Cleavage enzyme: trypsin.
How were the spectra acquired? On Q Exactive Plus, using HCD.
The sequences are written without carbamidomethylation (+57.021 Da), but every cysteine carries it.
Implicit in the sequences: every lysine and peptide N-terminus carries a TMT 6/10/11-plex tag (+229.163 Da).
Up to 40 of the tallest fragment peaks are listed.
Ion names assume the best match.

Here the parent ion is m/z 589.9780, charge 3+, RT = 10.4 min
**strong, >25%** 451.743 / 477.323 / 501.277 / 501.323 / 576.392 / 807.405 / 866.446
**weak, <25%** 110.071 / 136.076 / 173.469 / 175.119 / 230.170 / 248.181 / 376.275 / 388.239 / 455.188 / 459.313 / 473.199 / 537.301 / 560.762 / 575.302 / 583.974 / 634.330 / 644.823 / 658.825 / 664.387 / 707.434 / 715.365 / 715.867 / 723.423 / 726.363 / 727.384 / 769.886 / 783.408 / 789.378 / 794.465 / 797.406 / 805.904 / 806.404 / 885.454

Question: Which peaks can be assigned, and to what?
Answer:
175.119 → y1 +R
501.277 → y5
451.743 → y9^2+
726.363 → y14^2+
388.239 → b2 +SA
501.323 → b3 +L
664.387 → b4 +Y
866.446 → b6 +SD
634.330 → b10^2+
797.406 → b14^2+
727.384 → y7-NH3
885.454 → y9-NH3
583.974 → prec-H2O^3+
136.076 → imm Y
230.170 → cleaved tag

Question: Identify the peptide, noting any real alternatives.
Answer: SALYSDGTSRPGTAR
Posterior probability: 0.99